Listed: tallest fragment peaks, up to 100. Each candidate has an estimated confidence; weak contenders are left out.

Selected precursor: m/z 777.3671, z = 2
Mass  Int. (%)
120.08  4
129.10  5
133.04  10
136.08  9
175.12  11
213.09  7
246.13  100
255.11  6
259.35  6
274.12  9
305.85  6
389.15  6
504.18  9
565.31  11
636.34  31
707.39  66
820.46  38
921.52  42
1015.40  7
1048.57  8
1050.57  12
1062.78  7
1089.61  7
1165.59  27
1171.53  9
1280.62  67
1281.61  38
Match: C[+57.0215]IDDETLAAAATFR
How sure: secure
PTMs: carbamidomethylation on C1 | Formula: C65H104N18O24S | Calculated monoisotopic mass: 1552.7192 Da | Bond coverage: 9 of 13 | Measured neutral mass: 1552.720 Da
What each peak is: 175.12 (y1) | 565.31 (y5) | 636.34 (y6) | 707.39 (y7) | 820.46 (y8) | 921.52 (y9) | 1050.57 (y10) | 1165.59 (y11) | 1280.62 (y12) | 274.12 (b2) | 389.15 (b3) | 504.18 (b4) | 133.04 (a1) | 246.13 (a2) | 120.08 (imm(F))

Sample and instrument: The study's record names Spodoptera frugiperda and Trichoplusia ni. Recorded for this sample: strain: High Five; material: cells; extract: tryptic peptides, high pH reversed-phase prefractionated; method: MaxQuant Andromeda peak list, HCD FTMS. Cleavage enzyme: trypsin. Multiply charged fragments may be listed at their singly charged m/z, since the data were charge-deconvoluted.